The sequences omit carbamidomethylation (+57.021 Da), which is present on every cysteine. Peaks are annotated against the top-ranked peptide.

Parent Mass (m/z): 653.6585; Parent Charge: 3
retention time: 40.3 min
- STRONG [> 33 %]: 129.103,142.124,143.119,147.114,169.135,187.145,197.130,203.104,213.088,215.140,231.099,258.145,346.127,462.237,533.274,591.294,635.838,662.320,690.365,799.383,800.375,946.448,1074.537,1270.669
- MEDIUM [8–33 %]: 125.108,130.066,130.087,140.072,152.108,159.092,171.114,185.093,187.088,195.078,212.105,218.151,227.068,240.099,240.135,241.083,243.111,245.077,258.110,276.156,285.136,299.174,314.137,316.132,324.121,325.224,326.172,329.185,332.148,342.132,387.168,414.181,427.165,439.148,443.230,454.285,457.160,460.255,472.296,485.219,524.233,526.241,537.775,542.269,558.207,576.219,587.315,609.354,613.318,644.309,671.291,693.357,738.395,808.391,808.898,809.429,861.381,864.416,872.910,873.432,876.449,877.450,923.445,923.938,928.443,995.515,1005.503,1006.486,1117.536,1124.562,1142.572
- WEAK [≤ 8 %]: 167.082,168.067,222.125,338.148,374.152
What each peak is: [(147.114, "y1"), (276.156, "y2"), (462.237, "y3"), (533.274, "y4"), (662.320, "y5"), (799.383, "y6"), (946.448, "y7"), (1074.537, "y8"), (537.775, "y8^2+"), (587.315, "y9^2+"), (1270.669, "y10"), (635.838, "y10^2+"), (693.357, "y11^2+"), (808.391, "y13^2+"), (872.910, "y14^2+"), (923.445, "y15^2+"), (215.140, "b2"), (129.103, "y1-H2O"), (130.087, "y1-NH3"), (258.145, "y2-H2O"), (130.066, "y2-NH3^2+"), (644.309, "y5-H2O"), (928.443, "y7-H2O"), (864.416, "y14-NH3^2+"), (197.130, "b2-H2O"), (326.172, "b3-H2O"), (671.291, "b6-H2O"), (995.515, "b9-H2O"), (1142.572, "b10-H2O"), (187.145, "a2"), (185.093, "DP-CO internal"), (203.104, "TE-CO internal"), (213.088, "DP internal"), (227.068, "ED-H2O internal"), (231.099, "TE internal"), (245.077, "ED internal"), (285.136, "FH internal"), (314.137, "TET-H2O internal"), (316.132, "WQ[Deamidated] internal"), (324.121, "EDP-H2O internal"), (325.224, "PVK internal"), (332.148, "TET internal"), (338.148, "HEA internal"), (342.132, "EDP internal"), (346.127, "TED internal"), (387.168, "EAW internal"), (414.181, "FHE internal"), (472.296, "PVKF internal"), (485.219, "FHEA internal"), (609.354, "PVKFH internal"), (738.395, "PVKFHE internal"), (159.092, "immonium W"), (808.898, "y13^2+ isotope")]
Sequence: ITETEDPVKFHEAWQ[Deamidated]K (prob. 0.99)
Modifications: deamidation on Q15
Chemical formula: C89H131N21O29
Precursor mass error: +5.9 ppm
Bond coverage: 14 of 15
Observed mass: 1957.954 Da
Order taken from the database: T4-E5
Likely interfering peptide: AVQEWVMNQAK, charge 2, m/z 652.33; its peaks: b2 171.114, y2 218.151, b3 299.174, y4 460.255, y5 591.294, y6 690.365, y7 876.449

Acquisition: The material is from Homo sapiens. The sample was digested using trypsin. Fragmentation = HCD.